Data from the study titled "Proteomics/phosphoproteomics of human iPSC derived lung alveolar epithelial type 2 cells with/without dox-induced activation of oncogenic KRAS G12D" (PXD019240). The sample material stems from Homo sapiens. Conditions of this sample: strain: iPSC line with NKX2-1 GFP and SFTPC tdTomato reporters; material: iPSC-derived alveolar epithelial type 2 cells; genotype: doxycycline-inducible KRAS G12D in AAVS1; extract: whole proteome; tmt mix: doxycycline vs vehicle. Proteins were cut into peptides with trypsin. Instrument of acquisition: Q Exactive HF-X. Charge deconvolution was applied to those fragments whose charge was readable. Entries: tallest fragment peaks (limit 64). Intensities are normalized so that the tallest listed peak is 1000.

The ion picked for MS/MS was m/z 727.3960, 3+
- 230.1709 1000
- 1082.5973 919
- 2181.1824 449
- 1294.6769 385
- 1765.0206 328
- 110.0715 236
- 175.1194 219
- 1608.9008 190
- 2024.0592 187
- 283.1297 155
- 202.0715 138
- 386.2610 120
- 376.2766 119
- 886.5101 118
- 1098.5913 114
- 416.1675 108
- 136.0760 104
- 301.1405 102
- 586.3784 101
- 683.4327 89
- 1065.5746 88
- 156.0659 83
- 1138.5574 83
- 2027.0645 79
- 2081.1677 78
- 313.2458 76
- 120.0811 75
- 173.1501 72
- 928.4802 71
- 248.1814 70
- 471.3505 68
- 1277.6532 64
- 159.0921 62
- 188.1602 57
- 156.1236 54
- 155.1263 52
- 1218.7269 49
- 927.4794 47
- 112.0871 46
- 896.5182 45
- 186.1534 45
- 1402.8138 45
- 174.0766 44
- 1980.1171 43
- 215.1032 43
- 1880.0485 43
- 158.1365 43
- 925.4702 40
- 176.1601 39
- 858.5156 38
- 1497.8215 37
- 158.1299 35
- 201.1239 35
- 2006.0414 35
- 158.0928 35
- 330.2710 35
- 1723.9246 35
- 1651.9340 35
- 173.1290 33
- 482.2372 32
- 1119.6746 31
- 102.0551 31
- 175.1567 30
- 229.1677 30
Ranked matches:
  (tmt)-TVDLK(succ)PDWGK(tmt)GYSR (prob. 0.35)
  something unlisted (prob. 0.65)
Fragment ions: 112.09 imm(R-NH3), 136.08 imm(Y), 158.09 y1-NH3+, 159.09 imm(W), 175.12 y1+, 230.17 intact tag, 482.24 y4+, 858.52 a5+, 886.51 b5+, 896.52 y6+, 1065.57 y7-NH3+, 1082.60 y7+, 1098.59 b7+, 1277.65 y9-NH3+, 1294.68 y9+